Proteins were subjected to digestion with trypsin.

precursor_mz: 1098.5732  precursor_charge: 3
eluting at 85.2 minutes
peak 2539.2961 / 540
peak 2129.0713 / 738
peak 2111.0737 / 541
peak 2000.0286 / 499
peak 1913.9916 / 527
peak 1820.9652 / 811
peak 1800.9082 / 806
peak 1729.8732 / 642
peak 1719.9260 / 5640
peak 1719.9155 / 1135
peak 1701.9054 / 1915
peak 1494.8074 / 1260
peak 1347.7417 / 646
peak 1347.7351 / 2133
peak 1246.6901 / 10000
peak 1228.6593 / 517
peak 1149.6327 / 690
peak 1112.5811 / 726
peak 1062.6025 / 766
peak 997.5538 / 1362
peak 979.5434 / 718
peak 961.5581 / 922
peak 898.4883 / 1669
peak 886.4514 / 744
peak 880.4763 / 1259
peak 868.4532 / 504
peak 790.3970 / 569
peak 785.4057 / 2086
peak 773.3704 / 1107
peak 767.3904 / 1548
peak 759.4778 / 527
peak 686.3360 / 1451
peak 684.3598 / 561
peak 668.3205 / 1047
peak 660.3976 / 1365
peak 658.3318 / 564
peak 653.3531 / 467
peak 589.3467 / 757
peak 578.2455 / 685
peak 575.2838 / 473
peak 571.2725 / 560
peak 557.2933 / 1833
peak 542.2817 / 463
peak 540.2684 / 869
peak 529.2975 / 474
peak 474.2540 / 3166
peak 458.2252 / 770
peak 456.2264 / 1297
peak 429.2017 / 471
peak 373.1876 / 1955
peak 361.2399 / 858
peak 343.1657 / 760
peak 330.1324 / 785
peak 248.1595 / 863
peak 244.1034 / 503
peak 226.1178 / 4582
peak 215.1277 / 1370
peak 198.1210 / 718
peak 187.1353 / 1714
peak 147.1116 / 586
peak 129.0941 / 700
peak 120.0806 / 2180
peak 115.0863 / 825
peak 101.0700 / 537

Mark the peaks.
* 101.0700 = imm. Q
* 120.0806 = imm. F
* 147.1116 = y1
* 226.1178 = internal PQ
* 248.1595 = y2
* 330.1324 = internal DVD
* 361.2399 = y3
* 373.1876 = internal PQF
* 458.2252 = b4
* 529.2975 = a5
* 540.2684 = b5-NH3
* 557.2933 = b5
* 660.3976 = y6
* 668.3205 = b6-H2O
* 686.3360 = b6
* 767.3904 = b7-H2O
* 785.4057 = b7
* 880.4763 = b8-H2O
* 898.4883 = b8
* 961.5581 = y9
* 979.5434 = b9-H2O
* 997.5538 = b9
* 1062.6025 = y10
* 1112.5811 = b10
* 1149.6327 = y11
* 1246.6901 = y12
* 1347.7351 = y13
* 1494.8074 = y14
* 1701.9054 = y16-H2O
* 1719.9155 = y16
* 1820.9652 = y17

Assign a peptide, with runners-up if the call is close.
TLENVEVLVDVDFTPQFTPSTTTVADILTK
Match confidence: 0.99

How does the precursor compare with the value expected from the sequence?
That is an error of +0.3 ppm, since the calculated m/z is 1098.5728.

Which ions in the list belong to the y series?
y1, y2, y3, y6, y9, y10, y11, y12, y13, y14, y16 and y17.

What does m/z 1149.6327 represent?
Identity of m/z 1149.6327: y11 - the last 11 residues (STTTVADILTK), charge 1+.

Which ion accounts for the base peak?
Ion y12 is the peak at m/z 1246.6901: the last 12 residues (PSTTTVADILTK), charge 1+.